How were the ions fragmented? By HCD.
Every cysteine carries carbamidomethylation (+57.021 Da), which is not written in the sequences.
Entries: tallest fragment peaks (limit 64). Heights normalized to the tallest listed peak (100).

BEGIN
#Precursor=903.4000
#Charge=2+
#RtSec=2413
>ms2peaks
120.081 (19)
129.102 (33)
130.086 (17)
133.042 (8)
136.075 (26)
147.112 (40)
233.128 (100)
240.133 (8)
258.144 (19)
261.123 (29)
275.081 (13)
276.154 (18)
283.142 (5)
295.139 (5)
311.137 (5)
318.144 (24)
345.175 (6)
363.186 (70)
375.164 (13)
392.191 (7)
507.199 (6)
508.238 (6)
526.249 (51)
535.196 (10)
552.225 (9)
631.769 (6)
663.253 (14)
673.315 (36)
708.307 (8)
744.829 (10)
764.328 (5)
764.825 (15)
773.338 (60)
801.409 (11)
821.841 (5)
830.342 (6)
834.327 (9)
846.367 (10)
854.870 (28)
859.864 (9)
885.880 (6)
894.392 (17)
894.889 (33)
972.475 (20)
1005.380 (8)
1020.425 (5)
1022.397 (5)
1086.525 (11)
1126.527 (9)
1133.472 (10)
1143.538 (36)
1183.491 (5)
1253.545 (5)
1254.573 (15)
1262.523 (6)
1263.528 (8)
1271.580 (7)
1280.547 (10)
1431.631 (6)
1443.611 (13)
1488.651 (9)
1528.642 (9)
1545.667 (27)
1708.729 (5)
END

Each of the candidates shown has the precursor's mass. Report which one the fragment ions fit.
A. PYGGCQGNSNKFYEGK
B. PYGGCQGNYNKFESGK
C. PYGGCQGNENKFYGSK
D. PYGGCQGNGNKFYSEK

Choose D, PYGGCQGNGNKFYSEK.

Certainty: 99%
Peaks accounted for:
120.081 immonium F
129.102 y(1)-H2O
130.086 y(1)-NH3
133.042 immonium C(cam)
136.075 immonium Y
147.112 y(1)
233.128 a(2)
258.144 y(2)-H2O
261.123 b(2)
275.081 int GGC
276.154 y(2)
283.142 int FY-CO
311.137 int FY
318.144 b(3)
345.175 y(3)-H2O
363.186 y(3)
375.164 b(4)
507.199 a(5)
508.238 y(4)-H2O
526.249 y(4)
535.196 b(5)
631.769 b(12)-H2O^2
663.253 b(6)
673.315 y(5)
744.829 y(13)^2
764.328 y(14)-H2O^2
764.825 y(14)-NH3^2
773.338 y(14)^2
801.409 y(6)
830.342 b(15)^2
854.870 y(15)^2
894.392 prec-H2O^2
894.889 prec-NH3^2
972.475 y(8)
1005.380 b(10)
1086.525 y(9)
1133.472 b(11)
1143.538 y(10)
1254.573 y(11)-NH3
1262.523 b(12)-H2O
1263.528 b(12)-NH3
1280.547 b(12)
1431.631 y(12)
1443.611 b(13)
1488.651 y(13)
1528.642 y(14)-NH3
1545.667 y(14)
1708.729 y(15)